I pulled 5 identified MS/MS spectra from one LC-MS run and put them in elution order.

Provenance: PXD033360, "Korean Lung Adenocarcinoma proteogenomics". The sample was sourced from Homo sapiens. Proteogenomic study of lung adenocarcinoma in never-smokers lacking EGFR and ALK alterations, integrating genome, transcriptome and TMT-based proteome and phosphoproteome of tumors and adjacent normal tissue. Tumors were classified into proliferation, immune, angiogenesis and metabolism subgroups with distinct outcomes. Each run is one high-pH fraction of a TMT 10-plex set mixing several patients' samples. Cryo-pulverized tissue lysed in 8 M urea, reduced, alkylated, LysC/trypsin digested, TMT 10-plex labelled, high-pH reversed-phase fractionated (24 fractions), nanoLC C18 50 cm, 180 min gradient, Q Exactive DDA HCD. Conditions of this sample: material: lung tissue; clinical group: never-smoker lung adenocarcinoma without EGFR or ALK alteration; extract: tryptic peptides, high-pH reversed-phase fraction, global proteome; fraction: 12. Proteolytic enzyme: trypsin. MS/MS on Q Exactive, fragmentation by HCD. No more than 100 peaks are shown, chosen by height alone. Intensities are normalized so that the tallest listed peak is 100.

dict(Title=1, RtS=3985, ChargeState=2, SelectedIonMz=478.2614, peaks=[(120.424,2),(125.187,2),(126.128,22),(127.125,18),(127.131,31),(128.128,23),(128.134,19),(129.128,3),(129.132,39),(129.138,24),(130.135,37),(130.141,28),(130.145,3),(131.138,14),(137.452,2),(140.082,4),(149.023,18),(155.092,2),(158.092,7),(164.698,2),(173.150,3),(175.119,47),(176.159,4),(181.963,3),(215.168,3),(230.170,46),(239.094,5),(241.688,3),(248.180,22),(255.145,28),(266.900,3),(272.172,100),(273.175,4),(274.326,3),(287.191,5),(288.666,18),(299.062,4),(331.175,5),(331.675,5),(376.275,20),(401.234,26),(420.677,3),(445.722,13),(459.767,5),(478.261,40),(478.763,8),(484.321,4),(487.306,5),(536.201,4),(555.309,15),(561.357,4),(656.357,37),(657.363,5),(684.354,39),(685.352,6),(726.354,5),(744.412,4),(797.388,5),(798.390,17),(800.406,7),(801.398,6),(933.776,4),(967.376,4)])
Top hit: [TMT6plex]-GGGPGEPR
How sure: fairly high, 95%
Mass error: -0.4 ppm
Explained intensity: 75%
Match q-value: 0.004
Fragment assignments: 126.128: reporter, 127.125: reporter, 127.131: reporter, 128.128: reporter, 128.134: reporter, 129.128: reporter, 129.132: reporter, 129.138: reporter, 130.135: reporter, 130.141: reporter, 130.145: reporter, 131.138: reporter, 158.092: y1-NH3, 175.119: y1, 230.170: tag ion, 255.145: y2-NH3, 272.172: y2, 273.175: y2 13C, 287.191: b1, 401.234: b3, 478.261: p^2, 478.763: p^2 13C, 555.309: b5, 656.357: a6, 657.363: a6 13C, 684.354: b6, 685.352: b6 13C

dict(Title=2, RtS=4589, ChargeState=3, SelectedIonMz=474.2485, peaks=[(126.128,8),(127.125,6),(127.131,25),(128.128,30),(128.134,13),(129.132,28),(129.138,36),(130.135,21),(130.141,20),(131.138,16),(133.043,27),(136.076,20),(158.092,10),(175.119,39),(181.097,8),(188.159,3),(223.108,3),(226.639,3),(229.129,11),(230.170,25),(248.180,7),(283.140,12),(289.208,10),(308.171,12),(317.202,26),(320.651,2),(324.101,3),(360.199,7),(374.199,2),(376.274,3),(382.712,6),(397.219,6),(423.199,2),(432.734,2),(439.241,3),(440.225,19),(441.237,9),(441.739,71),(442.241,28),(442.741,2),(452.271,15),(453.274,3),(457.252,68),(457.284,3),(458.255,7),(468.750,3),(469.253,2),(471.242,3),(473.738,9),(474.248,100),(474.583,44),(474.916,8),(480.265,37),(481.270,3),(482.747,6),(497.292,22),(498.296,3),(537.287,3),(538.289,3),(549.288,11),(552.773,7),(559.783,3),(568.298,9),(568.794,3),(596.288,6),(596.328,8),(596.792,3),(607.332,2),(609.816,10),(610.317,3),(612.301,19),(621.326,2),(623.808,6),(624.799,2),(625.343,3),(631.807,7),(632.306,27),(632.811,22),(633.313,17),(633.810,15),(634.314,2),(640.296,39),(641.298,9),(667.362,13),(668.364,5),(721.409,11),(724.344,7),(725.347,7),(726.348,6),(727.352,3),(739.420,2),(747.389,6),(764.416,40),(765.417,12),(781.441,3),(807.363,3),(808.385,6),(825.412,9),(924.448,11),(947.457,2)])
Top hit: [TMT6plex]-SYC[Carbamidomethyl]PARPGQR
How sure: high, 99%
Mass error: -0.5 ppm
Explained intensity: 69%
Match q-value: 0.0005
Fragment assignments: 126.128: reporter, 127.125: reporter, 127.131: reporter, 128.128: reporter, 128.134: reporter, 129.132: reporter, 129.138: reporter, 130.135: reporter, 130.141: reporter, 131.138: reporter, 133.043: imm. C(cam), 136.076: imm. Y, 158.092: y1-NH3, 175.119: y1, 229.129: y4^2, 230.170: tag ion, 283.140: int. PGQ, 289.208: a1, 317.202: b1, 324.101: int. YC[Carbamidomethyl], 360.199: y3, 382.712: y7-NH3^2, 439.241: y4-H2O, 440.225: y4-NH3, 452.271: a2, 453.274: a2 13C, 457.252: y4, 458.255: y4 13C, 471.242: y8^2, 474.248: p^3, 474.583: p^3 13C, 474.916: p^3 13C2, 480.265: b2, 481.270: b2 13C, 482.747: b6^2, 552.773: y9^2, 559.783: b8^2, 596.328: y5-NH3, 607.332: int. PARPGQ, 612.301: a3, 623.808: b9^2, 640.296: b3, 641.298: b3 13C, 667.362: y6-NH3, 668.364: y6-NH3 13C, 764.416: y7-NH3, 765.417: y7-NH3 13C, 781.441: y7, 808.385: b5, 924.448: y8-NH3, 947.457: b6-NH3

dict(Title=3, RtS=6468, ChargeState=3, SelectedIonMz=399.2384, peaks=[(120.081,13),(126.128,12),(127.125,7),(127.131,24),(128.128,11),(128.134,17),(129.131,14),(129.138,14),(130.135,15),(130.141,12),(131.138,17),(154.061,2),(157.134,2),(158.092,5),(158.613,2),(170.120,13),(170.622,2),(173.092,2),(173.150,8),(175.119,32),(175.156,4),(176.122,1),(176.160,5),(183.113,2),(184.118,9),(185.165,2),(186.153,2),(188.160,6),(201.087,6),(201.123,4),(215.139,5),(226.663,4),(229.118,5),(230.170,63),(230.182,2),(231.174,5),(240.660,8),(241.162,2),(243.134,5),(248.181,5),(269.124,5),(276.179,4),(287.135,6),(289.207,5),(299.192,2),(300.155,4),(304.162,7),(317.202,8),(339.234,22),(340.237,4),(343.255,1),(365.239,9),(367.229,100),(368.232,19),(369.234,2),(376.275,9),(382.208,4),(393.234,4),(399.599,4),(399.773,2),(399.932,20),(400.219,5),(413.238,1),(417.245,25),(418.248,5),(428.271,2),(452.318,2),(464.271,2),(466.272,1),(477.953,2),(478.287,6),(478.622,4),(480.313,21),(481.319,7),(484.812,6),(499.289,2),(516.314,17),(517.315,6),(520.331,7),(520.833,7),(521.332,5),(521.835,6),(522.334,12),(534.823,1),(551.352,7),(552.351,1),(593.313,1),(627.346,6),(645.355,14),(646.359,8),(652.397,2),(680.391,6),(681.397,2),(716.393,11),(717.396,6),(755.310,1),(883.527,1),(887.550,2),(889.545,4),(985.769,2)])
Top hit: [TMT6plex]-HLAEVLER
How sure: high, 99%
Mass error: +0.8 ppm
Explained intensity: 74%
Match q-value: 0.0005
Fragment assignments: 126.128: reporter, 127.125: reporter, 127.131: reporter, 128.128: reporter, 128.134: reporter, 129.131: reporter, 129.138: reporter, 130.135: reporter, 130.141: reporter, 131.138: reporter, 158.092: y1-NH3, 173.092: int. AE-CO, 175.119: y1, 176.122: y1 13C, 184.118: b1^2, 201.087: int. AE, 201.123: int. EV-CO, 215.139: int. LE-CO, 229.118: int. EV, 230.170: tag ion, 231.174: tag ion 13C, 240.660: b2^2, 241.162: b2^2 13C, 243.134: int. LE, 276.179: b3^2, 287.135: y2-NH3, 300.155: int. AEV, 304.162: y2, 339.234: a1, 340.237: a1 13C, 367.229: b1, 368.232: b1 13C, 369.234: b1 13C2, 393.234: p-H2O^3, 413.238: int. LAEV, 417.245: y3, 418.248: y3 13C, 452.318: a2, 480.313: b2, 481.319: b2 13C, 499.289: y4-NH3, 516.314: y4, 517.315: y4 13C, 551.352: b3, 552.351: b3 13C, 627.346: y5-H2O, 645.355: y5, 646.359: y5 13C, 652.397: a4, 680.391: b4, 681.397: b4 13C, 716.393: y6, 717.396: y6 13C

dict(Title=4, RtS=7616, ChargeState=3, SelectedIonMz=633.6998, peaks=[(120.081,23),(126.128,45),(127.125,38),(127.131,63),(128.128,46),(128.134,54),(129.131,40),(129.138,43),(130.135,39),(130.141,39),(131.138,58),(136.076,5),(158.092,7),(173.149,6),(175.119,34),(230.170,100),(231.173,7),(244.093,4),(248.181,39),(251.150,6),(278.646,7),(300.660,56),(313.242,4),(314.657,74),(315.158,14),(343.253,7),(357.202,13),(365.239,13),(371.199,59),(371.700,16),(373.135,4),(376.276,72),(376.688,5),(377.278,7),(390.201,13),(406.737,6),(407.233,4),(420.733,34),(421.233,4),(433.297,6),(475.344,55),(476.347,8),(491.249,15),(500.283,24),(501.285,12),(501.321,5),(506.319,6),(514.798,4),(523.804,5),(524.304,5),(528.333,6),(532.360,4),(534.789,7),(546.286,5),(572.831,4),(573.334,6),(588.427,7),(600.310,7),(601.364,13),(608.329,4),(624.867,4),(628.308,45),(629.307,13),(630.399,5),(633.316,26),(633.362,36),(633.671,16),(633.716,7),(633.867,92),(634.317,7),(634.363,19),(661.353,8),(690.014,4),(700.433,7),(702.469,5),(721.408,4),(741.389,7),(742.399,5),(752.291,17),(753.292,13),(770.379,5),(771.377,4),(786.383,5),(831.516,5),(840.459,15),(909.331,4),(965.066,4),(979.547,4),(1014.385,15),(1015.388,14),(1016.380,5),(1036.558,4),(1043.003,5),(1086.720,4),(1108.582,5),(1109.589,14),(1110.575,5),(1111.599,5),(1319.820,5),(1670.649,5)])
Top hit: [TMT6plex]-C[Carbamidomethyl]THLVVEENIVK[TMT6plex]
How sure: high, 99%
Mass error: +3.9 ppm
Explained intensity: 59%
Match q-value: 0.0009
Fragment assignments: 126.128: reporter, 127.125: reporter, 127.131: reporter, 128.128: reporter, 128.134: reporter, 129.131: reporter, 129.138: reporter, 130.135: reporter, 130.141: reporter, 131.138: reporter, 230.170: tag ion, 231.173: tag ion 13C, 314.657: b3^2, 315.158: b3^2 13C, 371.199: b4^2, 371.700: b4^2 13C, 373.135: int. EEN, 376.276: y1, 377.278: y1 13C, 390.201: b1, 420.733: b5^2, 421.233: b5^2 13C, 475.344: y2, 476.347: y2 13C, 491.249: b2, 534.789: b7^2, 588.427: y3, 600.310: a3, 628.308: b3, 629.307: b3 13C, 702.469: y4, 741.389: b4, 831.516: y5, 840.459: b5

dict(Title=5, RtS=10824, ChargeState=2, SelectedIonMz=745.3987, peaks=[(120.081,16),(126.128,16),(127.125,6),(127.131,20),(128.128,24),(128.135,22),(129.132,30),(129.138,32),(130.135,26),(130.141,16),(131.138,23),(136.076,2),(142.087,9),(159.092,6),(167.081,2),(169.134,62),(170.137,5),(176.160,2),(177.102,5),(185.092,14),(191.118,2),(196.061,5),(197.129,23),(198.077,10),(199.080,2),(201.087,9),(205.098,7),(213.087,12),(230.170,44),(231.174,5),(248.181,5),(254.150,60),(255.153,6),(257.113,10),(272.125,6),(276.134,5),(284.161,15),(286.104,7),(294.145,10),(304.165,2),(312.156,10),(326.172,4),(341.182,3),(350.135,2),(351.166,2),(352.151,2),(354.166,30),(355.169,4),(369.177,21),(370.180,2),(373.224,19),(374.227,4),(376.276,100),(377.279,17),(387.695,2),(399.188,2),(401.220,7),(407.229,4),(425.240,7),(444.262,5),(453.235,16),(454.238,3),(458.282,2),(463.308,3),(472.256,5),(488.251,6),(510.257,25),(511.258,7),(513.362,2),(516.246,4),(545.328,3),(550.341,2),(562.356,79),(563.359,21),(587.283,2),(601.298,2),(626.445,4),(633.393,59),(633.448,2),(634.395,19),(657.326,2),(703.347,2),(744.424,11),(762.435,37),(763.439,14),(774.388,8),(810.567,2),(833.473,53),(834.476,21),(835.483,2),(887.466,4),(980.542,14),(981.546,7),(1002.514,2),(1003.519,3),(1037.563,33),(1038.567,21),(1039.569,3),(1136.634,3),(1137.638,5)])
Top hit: [Acetyl]-VDPVGFAEAWK[TMT6plex]
How sure: high, 99%
Mass error: +0.9 ppm
Explained intensity: 89%
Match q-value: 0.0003
Fragment assignments: 120.081: imm. F, 126.128: reporter, 127.125: reporter, 127.131: reporter, 128.128: reporter, 128.135: reporter, 129.132: reporter, 129.138: reporter, 130.135: reporter, 130.141: reporter, 131.138: reporter, 142.087: b1, 159.092: imm. W, 169.134: int. PV-CO, 170.137: int. PV-CO 13C, 177.102: int. GF-CO, 185.092: int. DP-CO, 197.129: int. PV, 201.087: int. AE, 205.098: int. GF, 213.087: int. DP, 230.170: tag ion, 231.174: tag ion 13C, 254.150: int. PVG, 255.153: int. PVG 13C, 257.113: b2, 272.125: int. AEA, 276.134: int. GFA, 304.165: int. VGF, 312.156: int. DPV, 326.172: a3, 354.166: b3, 355.169: b3 13C, 369.177: int. DPVG, 370.180: int. DPVG 13C, 376.276: y1, 377.279: y1 13C, 401.220: int. PVGF, 425.240: a4, 453.235: b4, 454.238: b4 13C, 472.256: int. PVGFA, 510.257: b5, 511.258: b5 13C, 545.328: y2-NH3, 562.356: y2, 563.359: y2 13C, 601.298: int. PVGFAE, 633.393: y3, 634.395: y3 13C, 657.326: b6, 744.424: y4-H2O, 762.435: y4, 763.439: y4 13C, 833.473: y5, 834.476: y5 13C, 835.483: y5 13C2, 980.542: y6, 981.546: y6 13C, 1037.563: y7, 1038.567: y7 13C, 1039.569: y7 13C2, 1136.634: y8, 1137.638: y8 13C